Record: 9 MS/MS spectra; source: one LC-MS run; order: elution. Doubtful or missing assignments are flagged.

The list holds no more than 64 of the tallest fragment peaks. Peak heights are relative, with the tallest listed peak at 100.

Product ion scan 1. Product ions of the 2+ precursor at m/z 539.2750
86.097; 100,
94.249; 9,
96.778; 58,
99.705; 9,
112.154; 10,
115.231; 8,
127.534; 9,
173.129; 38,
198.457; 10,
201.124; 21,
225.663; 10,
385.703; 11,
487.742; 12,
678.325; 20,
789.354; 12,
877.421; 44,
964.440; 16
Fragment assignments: 678.325 [y6], 877.421 [y8], 964.440 [y9], 201.124 [b2], 789.354 [y7-NH3], 173.129 [a2], 86.097 [L/I immonium]
Proposed peptide: LSAQEETATK [90%]

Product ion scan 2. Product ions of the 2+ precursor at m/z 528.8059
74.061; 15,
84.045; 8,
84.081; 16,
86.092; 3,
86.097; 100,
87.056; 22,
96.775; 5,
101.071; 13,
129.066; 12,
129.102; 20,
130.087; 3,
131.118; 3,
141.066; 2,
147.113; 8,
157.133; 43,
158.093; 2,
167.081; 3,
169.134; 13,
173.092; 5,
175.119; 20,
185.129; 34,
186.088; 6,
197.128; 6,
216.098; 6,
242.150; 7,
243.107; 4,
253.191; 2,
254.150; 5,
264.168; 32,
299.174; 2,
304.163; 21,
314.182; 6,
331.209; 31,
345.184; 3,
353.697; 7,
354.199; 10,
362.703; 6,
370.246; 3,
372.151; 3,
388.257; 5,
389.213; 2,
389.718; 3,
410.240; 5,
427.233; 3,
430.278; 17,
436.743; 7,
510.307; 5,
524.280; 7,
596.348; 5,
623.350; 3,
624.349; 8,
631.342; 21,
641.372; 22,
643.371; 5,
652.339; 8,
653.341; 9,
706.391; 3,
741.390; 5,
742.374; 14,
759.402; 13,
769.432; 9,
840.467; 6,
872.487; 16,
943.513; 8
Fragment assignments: 147.113 [y1], 388.257 [y3], 631.342 [y5], 759.402 [y6], 872.487 [y7], 436.743 [y7^2+], 943.513 [y8], 185.129 [b2], 129.102 [y1-H2O], 130.087 [y1-NH3], 370.246 [y3-H2O], 741.390 [y6-H2O], 742.374 [y6-NH3], 652.339 [b6-NH3], 157.133 [a2], 372.151 [internal-QNE], 427.233 [internal-ALQN], 84.045 [E-H2O immonium], 84.081 [K-NH3 immonium], 86.097 [L/I immonium], 87.056 [N immonium], 101.071 [Q immonium]
Proposed peptide: LALQNEQLK [99%]
Further peaks fit a co-eluting peptide: EGLKNVTAGANPVGVR/3 at m/z 527.96, with 175.119 [y1], 331.209 [y3], 430.278 [y4], 641.372 [y6], 769.432 [y8], 840.467 [y9]

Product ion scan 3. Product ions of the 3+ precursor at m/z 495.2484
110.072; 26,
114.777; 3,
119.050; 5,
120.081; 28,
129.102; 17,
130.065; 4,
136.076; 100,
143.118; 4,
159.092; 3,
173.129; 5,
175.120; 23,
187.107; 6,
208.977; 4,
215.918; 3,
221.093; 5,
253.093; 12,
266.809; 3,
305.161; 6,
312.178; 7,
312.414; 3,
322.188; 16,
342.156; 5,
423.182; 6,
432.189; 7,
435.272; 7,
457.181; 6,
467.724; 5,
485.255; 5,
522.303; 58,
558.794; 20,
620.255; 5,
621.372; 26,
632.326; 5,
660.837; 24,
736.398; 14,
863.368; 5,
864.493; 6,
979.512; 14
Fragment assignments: 175.120 [y1], 322.188 [y2], 435.272 [y3], 522.303 [y4], 621.372 [y5], 736.398 [y6], 864.493 [y7], 979.512 [y8], 558.794 [y9^2+], 632.326 [y10^2+], 660.837 [y11^2+], 221.093 [b2], 863.368 [b7], 432.189 [b7^2+], 305.161 [y2-NH3], 423.182 [b7-H2O^2+], 187.107 [internal-VS], 253.093 [internal-HD], 342.156 [internal-GFH], 457.181 [internal-GFHD], 110.072 [H immonium], 120.081 [F immonium], 136.076 [Y immonium]
Proposed peptide: YGFHDKDVSIFR [99%]

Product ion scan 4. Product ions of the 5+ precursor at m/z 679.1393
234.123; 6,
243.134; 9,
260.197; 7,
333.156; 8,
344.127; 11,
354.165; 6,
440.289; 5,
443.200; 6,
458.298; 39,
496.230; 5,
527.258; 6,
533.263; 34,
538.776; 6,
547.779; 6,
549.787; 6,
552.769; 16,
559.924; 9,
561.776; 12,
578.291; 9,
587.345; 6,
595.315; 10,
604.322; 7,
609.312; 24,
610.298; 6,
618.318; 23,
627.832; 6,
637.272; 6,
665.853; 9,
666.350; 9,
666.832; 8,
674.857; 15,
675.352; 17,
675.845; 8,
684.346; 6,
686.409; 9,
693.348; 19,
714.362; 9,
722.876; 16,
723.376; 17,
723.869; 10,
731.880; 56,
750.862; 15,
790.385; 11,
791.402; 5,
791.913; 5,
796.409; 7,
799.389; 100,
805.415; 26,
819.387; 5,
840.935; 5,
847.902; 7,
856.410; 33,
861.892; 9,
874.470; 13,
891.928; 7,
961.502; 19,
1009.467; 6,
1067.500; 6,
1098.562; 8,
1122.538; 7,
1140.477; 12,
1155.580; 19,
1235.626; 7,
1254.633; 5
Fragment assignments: 260.197 [y2], 458.298 [y4], 587.345 [y5], 686.409 [y6], 874.470 [y8], 961.502 [y9], 1098.562 [y10], 549.787 [y10^2+], 1155.580 [y11], 578.291 [y11^2+], 627.832 [y12^2+], 693.348 [y13^2+], 750.862 [y14^2+], 799.389 [y15^2+], 533.263 [y15^3+], 856.410 [y16^2+], 891.928 [y17^2+], 243.134 [b2], 1009.467 [b9], 1122.538 [b10], 561.776 [b10^2+], 1235.626 [b11], 618.318 [b11^2+], 674.857 [b12^2+], 731.880 [b13^2+], 805.415 [b14^2+], 840.935 [b15^2+], 440.289 [y4-H2O], 684.346 [y13-H2O^2+], 790.385 [y15-H2O^2+], 847.902 [y16-NH3^2+], 354.165 [b3-H2O], 496.230 [b9-H2O^2+], 552.769 [b10-H2O^2+], 609.312 [b11-H2O^2+], 665.853 [b12-H2O^2+], 666.350 [b12-NH3^2+], 722.876 [b13-H2O^2+], 796.409 [b14-H2O^2+], 333.156 [internal-NFA], 344.127 [internal-PDM], 637.272 [internal-PDMVGH], 723.376 [b13-H2O^2+ M+1]
Proposed peptide: EIEADKHDAIILNFANPDMVGHSGMVEPTIK [99%]

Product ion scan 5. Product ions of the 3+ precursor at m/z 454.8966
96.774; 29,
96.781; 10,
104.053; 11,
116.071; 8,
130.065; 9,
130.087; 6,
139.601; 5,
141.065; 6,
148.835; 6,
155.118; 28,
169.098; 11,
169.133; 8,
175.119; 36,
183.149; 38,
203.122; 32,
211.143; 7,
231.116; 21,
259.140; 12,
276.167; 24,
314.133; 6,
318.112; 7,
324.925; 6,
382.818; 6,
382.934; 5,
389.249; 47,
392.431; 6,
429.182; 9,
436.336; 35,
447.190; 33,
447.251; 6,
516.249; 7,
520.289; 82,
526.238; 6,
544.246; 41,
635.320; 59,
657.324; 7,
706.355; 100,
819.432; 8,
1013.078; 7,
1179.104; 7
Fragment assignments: 175.119 [y1], 276.167 [y2], 389.249 [y3], 520.289 [y4], 635.320 [y5], 706.355 [y6], 819.432 [y7], 231.116 [b2], 447.190 [b4], 544.246 [b5], 657.324 [b6], 259.140 [y2-NH3], 429.182 [b4-H2O], 526.238 [b5-H2O], 203.122 [a2], 516.249 [a5], 183.149 [internal-PI-CO], 211.143 [internal-PI], 314.133 [internal-TDP], 318.112 [internal-ADM], 104.053 [M immonium]
Proposed peptide: VMTDPIADMLTR [99%]

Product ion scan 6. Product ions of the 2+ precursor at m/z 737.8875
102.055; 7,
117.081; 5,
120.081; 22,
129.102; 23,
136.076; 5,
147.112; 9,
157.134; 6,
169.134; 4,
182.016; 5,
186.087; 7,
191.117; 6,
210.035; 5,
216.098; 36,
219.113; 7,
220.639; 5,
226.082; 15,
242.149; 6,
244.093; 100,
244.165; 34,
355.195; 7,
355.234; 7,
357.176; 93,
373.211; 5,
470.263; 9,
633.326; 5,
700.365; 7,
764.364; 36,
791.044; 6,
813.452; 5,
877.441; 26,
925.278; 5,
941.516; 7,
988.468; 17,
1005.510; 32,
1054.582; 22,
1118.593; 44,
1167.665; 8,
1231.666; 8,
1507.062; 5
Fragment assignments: 147.112 [y1], 244.165 [y2], 373.211 [y3], 633.326 [y5], 764.364 [y6], 1005.510 [y8], 1118.593 [y9], 1231.666 [y10], 244.093 [b2], 357.176 [b3], 470.263 [b4], 129.102 [y1-H2O], 355.195 [y3-H2O], 700.365 [y6-CH4SO], 813.452 [y7-CH4SO], 941.516 [y8-CH4SO], 226.082 [b2-H2O], 216.098 [a2], 242.149 [internal-LQ], 355.234 [internal-ILQ], 102.055 [E immonium]
Proposed peptide: NEILQLMM[Oxidation]IEPK [90%]; or NEILQLM[Oxidation]MIEPK [5%]

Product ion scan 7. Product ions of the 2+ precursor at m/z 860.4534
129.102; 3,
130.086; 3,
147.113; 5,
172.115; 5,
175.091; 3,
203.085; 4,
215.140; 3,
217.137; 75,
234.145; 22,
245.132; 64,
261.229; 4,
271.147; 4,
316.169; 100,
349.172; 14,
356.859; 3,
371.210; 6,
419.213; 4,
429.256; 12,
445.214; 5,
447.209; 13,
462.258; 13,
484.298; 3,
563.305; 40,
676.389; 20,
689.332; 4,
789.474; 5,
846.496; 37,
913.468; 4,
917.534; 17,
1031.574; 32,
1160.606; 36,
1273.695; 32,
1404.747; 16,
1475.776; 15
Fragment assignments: 147.113 [y1], 234.145 [y2], 349.172 [y3], 462.258 [y4], 563.305 [y5], 676.389 [y6], 789.474 [y7], 846.496 [y8], 917.534 [y9], 1031.574 [y10], 1160.606 [y11], 1273.695 [y12], 1404.747 [y13], 1475.776 [y14], 245.132 [b2], 316.169 [b3], 447.209 [b4], 689.332 [b6], 129.102 [y1-H2O], 130.086 [y1-NH3], 217.137 [a2], 419.213 [a4], 175.091 [internal-AM-CO], 203.085 [internal-AM], 215.140 [internal-IT], 429.256 [internal-LAML], 445.214 [internal-AMLE]
Proposed peptide: MLAMLENAGLITLDSK [99%]

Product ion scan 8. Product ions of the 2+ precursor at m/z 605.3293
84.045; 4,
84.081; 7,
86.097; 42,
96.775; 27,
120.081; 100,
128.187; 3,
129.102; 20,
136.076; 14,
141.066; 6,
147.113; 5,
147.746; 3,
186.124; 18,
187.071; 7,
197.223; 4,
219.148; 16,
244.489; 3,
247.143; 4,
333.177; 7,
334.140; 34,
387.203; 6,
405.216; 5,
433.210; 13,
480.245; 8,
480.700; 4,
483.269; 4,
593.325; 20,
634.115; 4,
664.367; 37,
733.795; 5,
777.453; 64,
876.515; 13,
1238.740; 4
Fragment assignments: 147.113 [y1], 333.177 [y3], 480.245 [y4], 593.325 [y5], 664.367 [y6], 777.453 [y7], 876.515 [y8], 187.071 [b2], 334.140 [b3], 433.210 [b4], 129.102 [y1-H2O], 405.216 [a4], 219.148 [internal-FV-CO], 247.143 [internal-FV], 84.045 [E-H2O immonium], 84.081 [K-NH3 immonium], 86.097 [L/I immonium], 120.081 [F immonium]
Proposed peptide: ADFVIALFGEK [99%]

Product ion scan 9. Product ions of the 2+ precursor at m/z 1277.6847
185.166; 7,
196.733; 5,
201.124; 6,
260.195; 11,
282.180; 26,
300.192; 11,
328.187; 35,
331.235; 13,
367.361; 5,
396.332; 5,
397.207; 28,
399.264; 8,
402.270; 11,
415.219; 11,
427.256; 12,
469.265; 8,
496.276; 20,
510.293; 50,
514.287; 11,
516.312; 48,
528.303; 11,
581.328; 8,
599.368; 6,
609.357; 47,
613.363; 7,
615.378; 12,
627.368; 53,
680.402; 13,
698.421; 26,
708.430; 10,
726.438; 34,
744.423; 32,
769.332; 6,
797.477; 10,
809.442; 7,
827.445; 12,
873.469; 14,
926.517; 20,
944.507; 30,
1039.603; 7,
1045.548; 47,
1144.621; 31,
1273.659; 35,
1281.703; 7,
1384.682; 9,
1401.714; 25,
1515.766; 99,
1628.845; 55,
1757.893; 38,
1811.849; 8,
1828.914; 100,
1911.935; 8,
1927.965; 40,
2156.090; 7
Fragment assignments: 260.195 [y2], 528.303 [y4], 926.517 [y8], 1039.603 [y9], 1515.766 [b14], 1628.845 [b15]
Proposed peptide: AAETM[Oxidation]KITAPDLKELGIIDHMIK [60%]

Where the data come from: The study's record names Escherichia coli and Bacillus subtilis subsp. subtilis 6051-HGW. Cell pellets lysed in SDS/DTT buffer at 95 °C, FASP tryptic digestion; 400-800 ng peptides on C18 precolumn and 50 cm PepMap C18 column, 140 min gradient, Q Exactive Plus, MS1 resolution 70,000, data-dependent MS/MS. Recorded for this sample: strain: ATCC 6051; material: cells; medium: Bacillus minimal medium with glucose; treatment: glucose-2-13C labeling; dose: 0% 13C2 glucose (natural abundance). Proteolysis was carried out with trypsin. The measurements used Q Exactive Plus as the mass spectrometer and HCD for fragmentation.